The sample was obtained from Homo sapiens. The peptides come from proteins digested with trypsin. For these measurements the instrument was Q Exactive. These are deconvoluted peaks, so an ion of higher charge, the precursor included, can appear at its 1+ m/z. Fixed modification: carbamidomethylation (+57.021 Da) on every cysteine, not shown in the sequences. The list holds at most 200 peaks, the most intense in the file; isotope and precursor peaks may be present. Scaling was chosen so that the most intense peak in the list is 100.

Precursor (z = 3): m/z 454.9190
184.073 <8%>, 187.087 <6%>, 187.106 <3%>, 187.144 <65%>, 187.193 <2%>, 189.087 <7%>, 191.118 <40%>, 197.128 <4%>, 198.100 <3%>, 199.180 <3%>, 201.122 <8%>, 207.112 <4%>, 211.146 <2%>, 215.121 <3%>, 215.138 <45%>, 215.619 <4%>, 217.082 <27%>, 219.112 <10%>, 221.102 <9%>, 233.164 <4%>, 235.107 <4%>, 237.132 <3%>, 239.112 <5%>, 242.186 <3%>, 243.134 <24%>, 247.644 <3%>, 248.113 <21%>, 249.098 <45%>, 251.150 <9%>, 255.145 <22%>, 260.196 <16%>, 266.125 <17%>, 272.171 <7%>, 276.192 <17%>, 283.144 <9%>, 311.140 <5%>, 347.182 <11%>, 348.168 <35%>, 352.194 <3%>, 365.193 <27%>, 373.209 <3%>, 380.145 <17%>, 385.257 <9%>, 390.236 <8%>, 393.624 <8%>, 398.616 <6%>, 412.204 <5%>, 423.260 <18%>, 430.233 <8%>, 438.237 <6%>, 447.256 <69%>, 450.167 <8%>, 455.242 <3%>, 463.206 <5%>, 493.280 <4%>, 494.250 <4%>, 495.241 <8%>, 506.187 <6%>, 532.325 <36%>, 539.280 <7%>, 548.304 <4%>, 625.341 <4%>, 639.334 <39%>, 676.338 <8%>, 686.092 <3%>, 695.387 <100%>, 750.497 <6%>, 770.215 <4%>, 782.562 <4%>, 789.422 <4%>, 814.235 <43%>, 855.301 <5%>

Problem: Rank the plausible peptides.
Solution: QHVFLVSEYLK 99%

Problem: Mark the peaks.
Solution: 447.26 is int(FLVS) | 249.10 is b(2)-17 | 639.33 is y(5) | 348.17 is b(3)-17 | 365.19 is b(3) | 248.11 is b(2)-18 | 423.26 is y(3) | 266.13 is b(2) | 380.15 is int(SEY) | 260.20 is y(2) | 347.18 is b(3)-18 | 625.34 is b(5) | 494.25 is b(4)-18 | 242.19 is y(2)-18

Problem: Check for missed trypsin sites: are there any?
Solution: Missed cleavages: none.

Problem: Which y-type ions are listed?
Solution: y2, y3 and y5.

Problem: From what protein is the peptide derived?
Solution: Ribonuclease H2 subunit B (RNASEH2B, Q5TBB1), residues 15 to 25.

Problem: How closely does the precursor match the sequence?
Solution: Compared with the calculated m/z (454.9187), the error amounts to +0.6 ppm.